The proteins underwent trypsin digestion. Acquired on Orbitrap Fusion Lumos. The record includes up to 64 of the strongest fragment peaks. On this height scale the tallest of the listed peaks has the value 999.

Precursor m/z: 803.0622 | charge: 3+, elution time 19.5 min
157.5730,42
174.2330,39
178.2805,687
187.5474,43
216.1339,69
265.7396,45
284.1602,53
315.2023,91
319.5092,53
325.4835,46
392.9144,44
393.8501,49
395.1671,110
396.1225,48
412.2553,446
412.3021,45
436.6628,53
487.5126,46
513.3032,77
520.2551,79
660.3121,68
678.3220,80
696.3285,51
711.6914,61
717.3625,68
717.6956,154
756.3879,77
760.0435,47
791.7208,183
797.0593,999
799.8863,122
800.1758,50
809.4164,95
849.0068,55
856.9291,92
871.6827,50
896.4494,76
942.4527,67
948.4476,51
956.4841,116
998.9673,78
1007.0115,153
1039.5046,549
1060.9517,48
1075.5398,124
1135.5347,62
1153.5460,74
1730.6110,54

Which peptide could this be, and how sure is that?
EQHTSIISQESKPADNETPPAK (confident, 99%)

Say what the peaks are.
internal-SK (216.1339); y3 (315.2023); b3 (395.1671); y4 (412.2553); y5 (513.3032); y10^2 (520.2551); b6-18 (678.3220); b6 (696.3285); y20^3 (717.3625); y20^3 13C (717.6956); y7 (756.3879); y21^3 (760.0435); precursor-18^3 (797.0593); y15^2 (799.8863); b7 (809.4164); b8 (896.4494); y9 (942.4527); y18^2 (956.4841); y19^2 (1007.0115); y10 (1039.5046); y20^2 (1075.5398); b10-18 (1135.5347); b10 (1153.5460)